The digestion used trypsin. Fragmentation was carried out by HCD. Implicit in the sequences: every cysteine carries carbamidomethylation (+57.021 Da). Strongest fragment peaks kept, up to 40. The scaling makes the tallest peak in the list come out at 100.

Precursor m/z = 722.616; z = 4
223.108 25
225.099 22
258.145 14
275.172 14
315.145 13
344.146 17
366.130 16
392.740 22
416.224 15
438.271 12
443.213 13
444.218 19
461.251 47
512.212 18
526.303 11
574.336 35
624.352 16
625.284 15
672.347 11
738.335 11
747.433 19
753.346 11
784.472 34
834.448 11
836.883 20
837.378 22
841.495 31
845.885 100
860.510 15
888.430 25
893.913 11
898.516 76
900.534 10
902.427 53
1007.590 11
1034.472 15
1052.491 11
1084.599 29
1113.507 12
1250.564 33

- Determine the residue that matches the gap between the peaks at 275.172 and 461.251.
  Spacing 186.079 -> tryptophan (W), residue mass 186.079.

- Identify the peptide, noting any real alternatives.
  HSETGLQGMTAHPQSAGIWGGPLLWQK [confident]

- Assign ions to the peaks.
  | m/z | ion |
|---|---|
| 275.172 | y2 |
| 461.251 | y3 |
| 574.336 | y4 |
| 784.472 | y6 |
| 392.740 | y6++ |
| 841.495 | y7 |
| 898.516 | y8 |
| 1084.599 | y9 |
| 225.099 | b2 |
| 512.212 | b5 |
| 753.346 | b7 |
| 1113.507 | b11 |
| 1250.564 | b12 |
| 738.335 | b14++ |
| 845.885 | b17++ |
| 902.427 | b18++ |
| 1052.491 | b21++ |
| 258.145 | y2-NH3 |
| 836.883 | b17-H2O++ |
| 837.378 | b17-NH3++ |
| 893.913 | b18-NH3++ |
| 315.145 | internal-WQ |

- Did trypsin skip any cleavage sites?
  None.

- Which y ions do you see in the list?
  y2, y3, y4, y6, y7, y8 and y9.

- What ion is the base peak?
  The peak at m/z 845.885 is the ion b17++, which here means the first 17 residues (HSETGLQGMTAHPQSAG), charge 2+.